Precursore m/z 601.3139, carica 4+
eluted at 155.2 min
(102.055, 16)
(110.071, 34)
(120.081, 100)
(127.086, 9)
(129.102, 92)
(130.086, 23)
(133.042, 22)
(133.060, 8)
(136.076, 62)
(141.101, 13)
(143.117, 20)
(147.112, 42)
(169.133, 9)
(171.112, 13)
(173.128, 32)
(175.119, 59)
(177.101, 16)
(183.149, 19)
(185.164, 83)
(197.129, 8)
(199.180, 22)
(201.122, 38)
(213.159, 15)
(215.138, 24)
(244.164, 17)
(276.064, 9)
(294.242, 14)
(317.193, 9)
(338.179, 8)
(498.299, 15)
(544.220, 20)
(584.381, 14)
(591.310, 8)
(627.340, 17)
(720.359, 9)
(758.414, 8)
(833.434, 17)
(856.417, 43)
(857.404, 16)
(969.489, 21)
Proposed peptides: {"VLGLKYEEIDC[Carbamidomethyl]LINDEHTIK": "good"}
Modified residues: carbamidomethylation on C11 | Error: +2.7 ppm | Explained intensity: 47% | Bond coverage: 6 of 19 | Protein match: D-glucuronyl C5-epimerase (GLCE, O94923) | Residues: 99-118 | Stretches of unproven order: V1-L2, G3-L12, N14-D15, H17-I19
Peak labels:
(102.055, 16) "E immonium"
(110.071, 34) "H immonium"
(120.081, 100) "?"
(127.086, 9) "?"
(129.102, 92) "y1-H2O+"
(130.086, 23) "y1-NH3+"
(133.042, 22) "C(cam) immonium"
(133.060, 8) "?"
(136.076, 62) "Y immonium"
(141.101, 13) "?"
(143.117, 20) "?"
(147.112, 42) "y1+"
(169.133, 9) "?"
(171.112, 13) "?"
(173.128, 32) "?"
(175.119, 59) "?"
(177.101, 16) "?"
(183.149, 19) "?"
(185.164, 83) "a2+"
(197.129, 8) "?"
(199.180, 22) "?"
(201.122, 38) "?"
(213.159, 15) "b2+"
(215.138, 24) "?"
(244.164, 17) "?"
(276.064, 9) "?"
(294.242, 14) "?"
(317.193, 9) "?"
(338.179, 8) "?"
(498.299, 15) "y4+"
(544.220, 20) "?"
(584.381, 14) "?"
(591.310, 8) "?"
(627.340, 17) "y5+"
(720.359, 9) "?"
(758.414, 8) "?"
(833.434, 17) "?"
(856.417, 43) "y7+"
(857.404, 16) "?"
(969.489, 21) "y8+"

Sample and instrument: Organism of origin: Homo sapiens. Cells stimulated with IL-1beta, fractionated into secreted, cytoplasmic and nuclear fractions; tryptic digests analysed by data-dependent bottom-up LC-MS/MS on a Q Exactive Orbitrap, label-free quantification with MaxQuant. The sample: strain: HUVEC (primary human umbilical vein endothelial cells); material: endothelial cells; treatment: interleukin 1-beta; extract: nuclear protein fraction; method: label-free DDA, Q Exactive. Cleavage enzyme: trypsin. The spectra were recorded with HCD fragmentation.